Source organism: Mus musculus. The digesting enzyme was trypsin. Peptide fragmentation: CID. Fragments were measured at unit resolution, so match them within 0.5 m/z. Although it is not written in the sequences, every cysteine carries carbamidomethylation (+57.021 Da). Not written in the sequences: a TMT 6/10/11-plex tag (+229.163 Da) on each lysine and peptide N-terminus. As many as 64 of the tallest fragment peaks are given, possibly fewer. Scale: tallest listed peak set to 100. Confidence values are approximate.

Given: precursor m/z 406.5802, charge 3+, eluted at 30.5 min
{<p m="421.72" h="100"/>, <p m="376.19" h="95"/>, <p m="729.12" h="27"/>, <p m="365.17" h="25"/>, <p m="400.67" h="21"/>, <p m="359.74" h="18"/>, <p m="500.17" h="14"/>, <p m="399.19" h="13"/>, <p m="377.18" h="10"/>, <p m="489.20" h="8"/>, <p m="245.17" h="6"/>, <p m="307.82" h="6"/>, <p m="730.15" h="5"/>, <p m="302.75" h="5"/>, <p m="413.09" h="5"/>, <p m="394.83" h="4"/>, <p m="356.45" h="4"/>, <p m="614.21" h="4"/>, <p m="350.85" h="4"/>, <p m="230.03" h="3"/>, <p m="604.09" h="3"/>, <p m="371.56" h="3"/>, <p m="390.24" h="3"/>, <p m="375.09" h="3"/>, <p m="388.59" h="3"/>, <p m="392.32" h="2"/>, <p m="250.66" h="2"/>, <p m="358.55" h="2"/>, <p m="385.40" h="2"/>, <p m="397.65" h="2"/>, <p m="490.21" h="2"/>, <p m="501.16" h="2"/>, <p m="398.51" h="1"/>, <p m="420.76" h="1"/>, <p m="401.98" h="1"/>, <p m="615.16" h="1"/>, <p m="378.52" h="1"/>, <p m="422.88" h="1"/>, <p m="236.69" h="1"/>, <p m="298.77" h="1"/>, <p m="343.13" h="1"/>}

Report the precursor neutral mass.
1216.719 Da, found by subtracting 1.00728 from the m/z and multiplying the difference by 3.

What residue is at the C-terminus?
K (lysine).

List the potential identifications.
NGVNDIK
Match probability: 95%
Alternatives: -

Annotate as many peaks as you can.
245.17  y2 2+
302.75  y3 2+
359.74  y4 2+
365.17  b5 2+
376.19  y1
377.18  y1 13C
421.72  b6 2+
489.20  y2
490.21  y2 13C
500.17  b3
501.16  b3 13C
614.21  b4
615.16  b4 13C
729.12  b5
730.15  b5 13C

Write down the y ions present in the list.
y1, y2, y3 and y4.